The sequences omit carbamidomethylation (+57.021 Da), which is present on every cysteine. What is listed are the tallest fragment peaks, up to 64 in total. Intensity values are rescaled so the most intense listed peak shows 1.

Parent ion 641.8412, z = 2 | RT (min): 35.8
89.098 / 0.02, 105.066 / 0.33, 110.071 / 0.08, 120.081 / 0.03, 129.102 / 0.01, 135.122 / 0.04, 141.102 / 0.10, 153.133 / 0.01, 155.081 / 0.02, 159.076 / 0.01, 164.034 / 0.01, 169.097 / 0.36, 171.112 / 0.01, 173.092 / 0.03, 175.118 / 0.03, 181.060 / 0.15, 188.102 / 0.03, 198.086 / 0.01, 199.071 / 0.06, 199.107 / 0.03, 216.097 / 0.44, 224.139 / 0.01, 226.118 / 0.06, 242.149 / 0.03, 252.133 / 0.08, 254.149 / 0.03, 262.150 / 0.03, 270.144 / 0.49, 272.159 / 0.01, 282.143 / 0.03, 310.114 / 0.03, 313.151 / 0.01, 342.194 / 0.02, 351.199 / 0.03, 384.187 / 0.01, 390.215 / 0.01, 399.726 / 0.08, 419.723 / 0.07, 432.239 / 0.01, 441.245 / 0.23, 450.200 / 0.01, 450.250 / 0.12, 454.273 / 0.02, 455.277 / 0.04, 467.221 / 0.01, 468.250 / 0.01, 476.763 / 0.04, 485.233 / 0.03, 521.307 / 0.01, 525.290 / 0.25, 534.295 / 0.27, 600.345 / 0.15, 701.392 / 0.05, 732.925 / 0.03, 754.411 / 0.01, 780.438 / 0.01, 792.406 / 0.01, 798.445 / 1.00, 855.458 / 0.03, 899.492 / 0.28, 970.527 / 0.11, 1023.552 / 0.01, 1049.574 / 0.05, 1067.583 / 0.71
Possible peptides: {"SQPATPTPLQSR": "99%"}
Modifications: none
Formula: C54H91N17O19
Monoisotopic mass: 1281.6677 Da
Intensity explained: 83%
Backbone bonds with an ion: 8 of 11
Neutral mass: 1281.668 Da
Stretches of unproven order: S1-Q2, P8-Q10
Peak annotations:
89.098 / 0.02 = ?, 105.066 / 0.33 = ?, 110.071 / 0.08 = ?, 120.081 / 0.03 = ?, 129.102 / 0.01 = ?, 135.122 / 0.04 = ?, 141.102 / 0.10 = int(PA-CO), 153.133 / 0.01 = ?, 155.081 / 0.02 = int(AT-H2O), 159.076 / 0.01 = ?, 164.034 / 0.01 = ?, 169.097 / 0.36 = int(PA), 171.112 / 0.01 = int(TP-CO), 173.092 / 0.03 = int(AT), 175.118 / 0.03 = y1, 181.060 / 0.15 = ?, 188.102 / 0.03 = a2, 198.086 / 0.01 = b2-H2O, 199.071 / 0.06 = b2-NH3, 199.107 / 0.03 = int(TP), 216.097 / 0.44 = b2, 224.139 / 0.01 = ?, 226.118 / 0.06 = int(QP), 242.149 / 0.03 = int(LQ), 252.133 / 0.08 = int(PAT-H2O), 254.149 / 0.03 = ?, 262.150 / 0.03 = y2, 270.144 / 0.49 = int(PAT), 272.159 / 0.01 = ?, 282.143 / 0.03 = ?, 310.114 / 0.03 = ?, 313.151 / 0.01 = b3, 342.194 / 0.02 = y6-H2O²⁺, 351.199 / 0.03 = y6²⁺, 384.187 / 0.01 = b4, 390.215 / 0.01 = ?, 399.726 / 0.08 = y7²⁺, 419.723 / 0.07 = ?, 432.239 / 0.01 = ?, 441.245 / 0.23 = y8-H2O²⁺, 450.200 / 0.01 = ?, 450.250 / 0.12 = y8²⁺, 454.273 / 0.02 = ?, 455.277 / 0.04 = ?, 467.221 / 0.01 = b5-H2O, 468.250 / 0.01 = ?, 476.763 / 0.04 = y9-H2O²⁺, 485.233 / 0.03 = b5, 521.307 / 0.01 = ?, 525.290 / 0.25 = y10-H2O²⁺, 534.295 / 0.27 = y10²⁺, 600.345 / 0.15 = y5, 701.392 / 0.05 = y6, 732.925 / 0.03 = ?, 754.411 / 0.01 = ?, 780.438 / 0.01 = y7-H2O, 792.406 / 0.01 = ?, 798.445 / 1.00 = y7, 855.458 / 0.03 = ?, 899.492 / 0.28 = y8, 970.527 / 0.11 = y9, 1023.552 / 0.01 = ?, 1049.574 / 0.05 = y10-H2O, 1067.583 / 0.71 = y10

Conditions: The biological source of the sample is Homo sapiens. The sample: strain: HCA2-hTert; material: primary fibroblasts; genotype: ATG7 knockout; treatment: heavy SILAC labeling (13C6 Arg, 13C6 Lys); time: 2 days of labeling; medium: SILAC MEM with 15% dialyzed FBS; setting: confluent quiescent culture. Dissociation method: HCD.